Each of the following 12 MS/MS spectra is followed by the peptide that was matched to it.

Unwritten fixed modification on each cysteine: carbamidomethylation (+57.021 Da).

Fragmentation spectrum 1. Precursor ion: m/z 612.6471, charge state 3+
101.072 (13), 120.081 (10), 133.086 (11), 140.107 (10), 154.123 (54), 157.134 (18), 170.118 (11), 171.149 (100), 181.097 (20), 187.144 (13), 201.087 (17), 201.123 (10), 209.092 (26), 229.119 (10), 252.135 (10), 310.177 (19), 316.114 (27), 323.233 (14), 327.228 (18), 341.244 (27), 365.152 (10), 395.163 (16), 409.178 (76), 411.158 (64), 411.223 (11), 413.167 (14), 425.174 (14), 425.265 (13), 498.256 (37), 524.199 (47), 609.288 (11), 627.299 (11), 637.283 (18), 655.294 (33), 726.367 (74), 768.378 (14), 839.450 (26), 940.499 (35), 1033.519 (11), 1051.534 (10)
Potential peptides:
1. EPAEDILQTLLDSTYK | 0.99
Mods: none
Matched intensity: 46%
Measured neutral mass: 1834.919 Da
Annotated peaks:
310.177  y2
411.223  y3
498.256  y4
726.367  y6
839.450  y7
940.499  y8
655.294  b6
768.378  b7
1051.534  y9-NH3
209.092  b2-H2O
524.199  b5-H2O
637.283  b6-H2O
627.299  a6
201.087  internal AE
201.123  internal DI-CO
229.119  internal DI
316.114  internal AED
413.167  internal PAED
101.072  immonium Q

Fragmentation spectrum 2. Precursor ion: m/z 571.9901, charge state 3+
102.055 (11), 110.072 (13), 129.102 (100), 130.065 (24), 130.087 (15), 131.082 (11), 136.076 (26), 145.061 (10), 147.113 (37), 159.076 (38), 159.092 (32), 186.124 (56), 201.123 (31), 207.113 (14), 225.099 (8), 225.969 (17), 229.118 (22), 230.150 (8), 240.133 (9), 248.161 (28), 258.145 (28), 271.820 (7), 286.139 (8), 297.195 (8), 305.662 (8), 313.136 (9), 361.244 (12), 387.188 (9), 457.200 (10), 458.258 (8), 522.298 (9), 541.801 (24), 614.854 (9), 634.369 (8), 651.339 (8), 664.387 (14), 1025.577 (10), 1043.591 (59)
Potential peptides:
1. TGVEVGKPTHFTVLTK | 0.99
Mods: none
Matched intensity: 71%
Measured neutral mass: 1712.948 Da
Annotated peaks:
147.113  y1
248.161  y2
361.244  y3
1043.591  y9
522.298  y9++
614.854  y11++
664.387  y12++
159.076  b2
258.145  b3
387.188  b4
129.102  y1-H2O
130.087  y1-NH3
1025.577  y9-H2O
240.133  b3-H2O
131.082  a2
230.150  a3
186.124  internal GK
201.123  internal TV
229.118  internal VE
286.139  internal GVE
102.055  immonium E
110.072  immonium H

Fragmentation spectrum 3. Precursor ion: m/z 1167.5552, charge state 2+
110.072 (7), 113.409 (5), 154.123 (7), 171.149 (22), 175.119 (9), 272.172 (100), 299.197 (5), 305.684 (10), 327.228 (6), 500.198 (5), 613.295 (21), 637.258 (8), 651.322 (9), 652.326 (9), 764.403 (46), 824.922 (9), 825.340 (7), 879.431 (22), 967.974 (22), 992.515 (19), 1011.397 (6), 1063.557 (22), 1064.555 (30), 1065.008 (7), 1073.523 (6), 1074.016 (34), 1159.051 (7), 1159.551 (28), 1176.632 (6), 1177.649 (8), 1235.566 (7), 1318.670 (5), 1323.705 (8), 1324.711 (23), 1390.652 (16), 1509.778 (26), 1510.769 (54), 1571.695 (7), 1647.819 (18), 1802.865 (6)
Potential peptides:
1. STPDGTEHGEFLALDLGGTNFR | 0.90
Mods: none
Matched intensity: 33%
Measured neutral mass: 2333.096 Da
Annotated peaks:
175.119  y1
651.322  y6
764.403  y7
879.431  y8
992.515  y9
1063.557  y10
1176.632  y11
1323.705  y12
1509.778  y14
1073.523  y20++
825.340  b8
1011.397  b10
1065.008  y20-NH3++
1159.051  p-NH3++
500.198  internal PDGTE
637.258  internal PDGTEH
110.072  immonium H

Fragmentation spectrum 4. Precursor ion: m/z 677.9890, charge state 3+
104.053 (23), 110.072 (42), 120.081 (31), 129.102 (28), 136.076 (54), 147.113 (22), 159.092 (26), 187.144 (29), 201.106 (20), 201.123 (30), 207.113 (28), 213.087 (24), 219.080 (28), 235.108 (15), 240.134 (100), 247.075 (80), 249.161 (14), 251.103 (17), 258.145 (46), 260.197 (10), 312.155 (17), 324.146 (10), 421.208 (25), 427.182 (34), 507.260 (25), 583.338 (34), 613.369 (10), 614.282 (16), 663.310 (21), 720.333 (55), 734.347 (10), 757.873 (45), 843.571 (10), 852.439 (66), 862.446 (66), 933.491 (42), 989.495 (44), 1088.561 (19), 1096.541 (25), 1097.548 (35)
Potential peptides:
1. MDISAPDVDVHGPDWHLK | 0.90
Mods: none
Matched intensity: 42%
Measured neutral mass: 2030.945 Da
Annotated peaks:
147.113  y1
260.197  y2
583.338  y4
852.439  y7
989.495  y8
1088.561  y9
757.873  y13++
247.075  b2
129.102  y1-H2O
219.080  a2
312.155  internal PDV
427.182  internal PDVD
663.310  internal PDVDVH
104.053  immonium M
110.072  immonium H
159.092  immonium W

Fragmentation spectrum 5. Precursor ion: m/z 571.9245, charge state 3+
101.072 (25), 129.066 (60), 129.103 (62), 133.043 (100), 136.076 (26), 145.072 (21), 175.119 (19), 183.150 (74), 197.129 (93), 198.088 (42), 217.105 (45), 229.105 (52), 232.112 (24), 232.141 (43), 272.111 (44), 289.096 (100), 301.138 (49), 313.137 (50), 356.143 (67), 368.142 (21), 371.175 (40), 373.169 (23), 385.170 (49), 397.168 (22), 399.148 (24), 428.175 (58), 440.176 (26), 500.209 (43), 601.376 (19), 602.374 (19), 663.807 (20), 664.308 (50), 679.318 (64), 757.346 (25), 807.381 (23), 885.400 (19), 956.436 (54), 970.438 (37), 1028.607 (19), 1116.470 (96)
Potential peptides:
1. GACVPLCAQECVHGR | 0.99
Mods: only the fixed ones
Matched intensity: 36%
Measured neutral mass: 1712.752 Da
Annotated peaks:
175.119  y1
232.141  y2
757.346  y6
885.400  y7
956.436  y8
1116.470  y9
663.807  y11++
129.066  b2
289.096  b3
101.072  a2
371.175  internal PLC
397.168  internal CVH
133.043  immonium C(cam)

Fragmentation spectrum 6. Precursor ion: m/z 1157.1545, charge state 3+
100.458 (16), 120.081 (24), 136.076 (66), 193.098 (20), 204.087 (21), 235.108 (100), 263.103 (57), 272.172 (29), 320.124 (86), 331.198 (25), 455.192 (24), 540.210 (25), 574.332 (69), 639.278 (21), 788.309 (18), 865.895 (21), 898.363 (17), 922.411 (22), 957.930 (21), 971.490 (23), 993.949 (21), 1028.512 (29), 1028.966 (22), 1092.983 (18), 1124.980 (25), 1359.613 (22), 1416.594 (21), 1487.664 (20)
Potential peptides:
1. DFGYGVEEEEEEAAAGGGGGAGAGGGCGPGGADSSKPR | 0.90
Mods: only the fixed ones
Matched intensity: 72%
Measured neutral mass: 3468.442 Da
Annotated peaks:
272.172  y2
574.332  y5
971.490  y10
1028.512  y11
1359.613  y15
1487.664  y17
922.411  y23++
957.930  y24++
1028.966  y26++
263.103  b2
320.124  b3
540.210  b5
639.278  b6
235.108  a2
120.081  immonium F
136.076  immonium Y

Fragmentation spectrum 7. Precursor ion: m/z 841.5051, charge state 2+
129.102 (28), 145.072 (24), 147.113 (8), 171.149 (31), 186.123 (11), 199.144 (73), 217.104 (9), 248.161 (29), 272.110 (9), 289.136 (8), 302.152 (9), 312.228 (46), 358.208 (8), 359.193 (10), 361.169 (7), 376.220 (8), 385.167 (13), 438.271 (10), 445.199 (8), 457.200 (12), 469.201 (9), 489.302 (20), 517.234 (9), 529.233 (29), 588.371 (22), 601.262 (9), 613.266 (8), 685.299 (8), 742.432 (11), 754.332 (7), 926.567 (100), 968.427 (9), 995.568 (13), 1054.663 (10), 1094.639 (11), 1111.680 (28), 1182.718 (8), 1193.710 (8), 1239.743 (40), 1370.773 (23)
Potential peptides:
1. VVIMGAGKPAAVVLQTK | 0.99
Mods: none
Matched intensity: 76%
Measured neutral mass: 1680.996 Da
Annotated peaks:
147.113  y1
248.161  y2
376.220  y3
489.302  y4
588.371  y5
926.567  y9
1054.663  y10
1111.680  y11
1182.718  y12
1239.743  y13
1370.773  y14
742.432  y15++
199.144  b2
312.228  b3
995.568  b11
1094.639  b12
1193.710  b13
129.102  y1-H2O
358.208  y3-H2O
359.193  y3-NH3
171.149  a2
186.123  internal GK
302.152  internal IMG
438.271  internal PAAVV

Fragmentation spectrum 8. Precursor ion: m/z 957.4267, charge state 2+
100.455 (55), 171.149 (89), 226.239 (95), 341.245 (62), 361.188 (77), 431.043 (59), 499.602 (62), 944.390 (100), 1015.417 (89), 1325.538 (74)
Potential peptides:
1. NVFVEFYAPWCGHCK | 0.90
Mods: only the fixed ones
Matched intensity: 45%
Measured neutral mass: 1912.839 Da
Annotated peaks:
944.390  y7
1015.417  y8
1325.538  y10
361.188  b3

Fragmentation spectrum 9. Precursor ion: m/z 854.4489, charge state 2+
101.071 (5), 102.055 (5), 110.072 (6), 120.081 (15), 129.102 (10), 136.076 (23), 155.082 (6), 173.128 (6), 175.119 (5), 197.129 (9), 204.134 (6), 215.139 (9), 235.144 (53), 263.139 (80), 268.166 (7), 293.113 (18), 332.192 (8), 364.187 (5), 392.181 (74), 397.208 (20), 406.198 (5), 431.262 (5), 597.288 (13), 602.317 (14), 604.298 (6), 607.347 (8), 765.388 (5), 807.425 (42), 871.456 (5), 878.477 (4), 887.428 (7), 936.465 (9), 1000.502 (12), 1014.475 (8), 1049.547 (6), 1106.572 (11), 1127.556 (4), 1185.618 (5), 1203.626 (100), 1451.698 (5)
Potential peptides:
1. VYEIPGLEPITYEGK | 0.99
Mods: none
Matched intensity: 84%
Measured neutral mass: 1706.883 Da
Annotated peaks:
204.134  y2
597.288  y5
807.425  y7
936.465  y8
1049.547  y9
1106.572  y10
1203.626  y11
263.139  b2
392.181  b3
602.317  b5
129.102  y1-H2O
1185.618  y11-H2O
235.144  a2
364.187  a3
155.082  internal PG
197.129  internal IT-H2O
215.139  internal IT
268.166  internal IPG
293.113  internal YE
397.208  internal EIPG
406.198  internal YEI
604.298  internal PITYE
607.347  internal PGLEPI
102.055  immonium E
136.076  immonium Y

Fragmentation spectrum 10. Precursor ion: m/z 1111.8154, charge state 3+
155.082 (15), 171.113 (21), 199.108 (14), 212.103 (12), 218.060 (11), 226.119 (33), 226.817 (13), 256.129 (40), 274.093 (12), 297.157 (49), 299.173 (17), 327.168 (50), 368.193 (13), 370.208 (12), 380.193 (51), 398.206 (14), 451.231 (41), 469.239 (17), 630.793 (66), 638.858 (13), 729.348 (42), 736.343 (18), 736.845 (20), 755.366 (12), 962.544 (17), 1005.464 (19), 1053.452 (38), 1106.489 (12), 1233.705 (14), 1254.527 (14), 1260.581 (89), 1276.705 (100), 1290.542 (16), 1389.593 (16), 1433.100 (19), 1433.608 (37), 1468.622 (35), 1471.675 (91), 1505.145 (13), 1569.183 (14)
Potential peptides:
1. TPGAAASGAAAASEDGSCGCLPNPGTFEECHRK | 0.90
Mods: only the fixed ones
Matched intensity: 82%
Measured neutral mass: 3332.424 Da
Annotated peaks:
729.348  y5
1005.464  y7
1106.489  y8
1260.581  y10
630.793  y10++
1471.675  y12
736.343  y12++
1053.452  y18++
1254.527  y22++
1389.593  y26++
1433.100  y27++
1468.622  y28++
199.108  b2
256.129  b3
327.168  b4
398.206  b5
469.239  b6
755.366  b10
380.193  b5-H2O
451.231  b6-H2O
171.113  a2
299.173  a4
370.208  a5
155.082  internal PG
212.103  internal PN
218.060  internal CG
226.119  internal PGA
297.157  internal PGAA
368.193  internal PGAAA
736.845  y12++ 13C
1433.608  y27++ 13C

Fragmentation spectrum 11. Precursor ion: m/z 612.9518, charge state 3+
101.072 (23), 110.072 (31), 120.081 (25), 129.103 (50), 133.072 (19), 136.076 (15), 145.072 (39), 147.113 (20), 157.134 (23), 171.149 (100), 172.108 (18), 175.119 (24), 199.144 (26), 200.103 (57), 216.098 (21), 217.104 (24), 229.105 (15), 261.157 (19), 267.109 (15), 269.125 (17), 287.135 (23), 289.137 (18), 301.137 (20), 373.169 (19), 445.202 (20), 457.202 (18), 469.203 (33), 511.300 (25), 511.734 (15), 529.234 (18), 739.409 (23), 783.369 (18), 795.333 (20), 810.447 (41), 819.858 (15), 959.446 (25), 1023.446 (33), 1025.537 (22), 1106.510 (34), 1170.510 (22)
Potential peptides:
1. VVTTEHFDLSQEM(ox)ER | 0.90
Mods: oxidation on M13
Matched intensity: 42%
Measured neutral mass: 1835.834 Da
Annotated peaks:
175.119  y1
795.333  y6
1023.446  y8
1170.510  y9
819.858  y13++
199.144  b2
287.135  y2-NH3
959.446  y8-CH4SO
1106.510  y9-CH4SO
171.149  a2
469.203  internal TTEH
101.072  immonium Q
110.072  immonium H
120.081  immonium F

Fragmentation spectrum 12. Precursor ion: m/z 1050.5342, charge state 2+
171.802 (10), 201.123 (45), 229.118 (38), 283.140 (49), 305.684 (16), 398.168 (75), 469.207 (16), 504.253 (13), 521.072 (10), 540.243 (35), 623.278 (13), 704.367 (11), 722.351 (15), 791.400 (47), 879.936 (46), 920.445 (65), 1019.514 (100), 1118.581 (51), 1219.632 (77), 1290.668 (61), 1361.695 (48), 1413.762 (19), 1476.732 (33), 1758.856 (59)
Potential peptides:
1. DLLPGQDAATVVESSIQNSR | 0.99
Mods: none
Matched intensity: 91%
Measured neutral mass: 2099.054 Da
Annotated peaks:
504.253  y4
704.367  y6
791.400  y7
920.445  y8
1019.514  y9
1118.581  y10
1219.632  y11
1290.668  y12
1361.695  y13
1476.732  y14
1758.856  y17
879.936  y17++
229.118  b2
201.123  a2
283.140  internal PGQ
398.168  internal PGQD
469.207  internal PGQDA
540.243  internal PGQDAA

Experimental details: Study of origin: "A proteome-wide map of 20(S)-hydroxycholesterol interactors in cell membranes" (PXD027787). The sample was taken from Mus musculus. The sample: strain: NIH3T3; material: cell lysate; extract: biotinylated 20(S)-hydroxycholesterol probe pulldown. Enzymatic digestion was performed using trypsin. For these spectra the fragmentation method was HCD.